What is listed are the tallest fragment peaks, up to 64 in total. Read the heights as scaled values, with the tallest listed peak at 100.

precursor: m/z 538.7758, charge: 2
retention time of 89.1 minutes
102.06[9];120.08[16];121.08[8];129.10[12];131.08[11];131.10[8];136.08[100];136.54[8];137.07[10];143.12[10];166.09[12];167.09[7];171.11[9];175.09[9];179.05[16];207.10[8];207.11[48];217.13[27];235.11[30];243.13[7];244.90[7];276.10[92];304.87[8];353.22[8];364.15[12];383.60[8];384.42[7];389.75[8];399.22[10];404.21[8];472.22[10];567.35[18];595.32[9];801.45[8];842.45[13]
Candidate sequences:
  YAELKPVPC(cam) - confident
Calculated monoisotopic mass: 1075.5372 Da
Protein: Thylakoid membrane protein slr0575 (LOC112281740, A0A2K1KM28)
Residues: 128-136
Peaks accounted for: 102.06 = immonium E, 136.08 = immonium Y, 179.05 = y1, 207.11 = a2, 235.11 = b2, 243.13 = int(EL), 276.10 = y2, 364.15 = b3, 472.22 = y4, 801.45 = b7, 842.45 = y7

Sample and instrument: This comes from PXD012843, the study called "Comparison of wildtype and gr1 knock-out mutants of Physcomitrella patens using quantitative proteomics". Organism: Physcomitrium patens. The sample: material: protonema; treatment: high light; time: 1 h; mixed genotypes: wild type background (plastid roGFP2 sensor line) and gr1 knockout. Proteins were proteolysed with trypsin. Tandem mass spectra were obtained on Q Exactive by means of HCD fragmentation.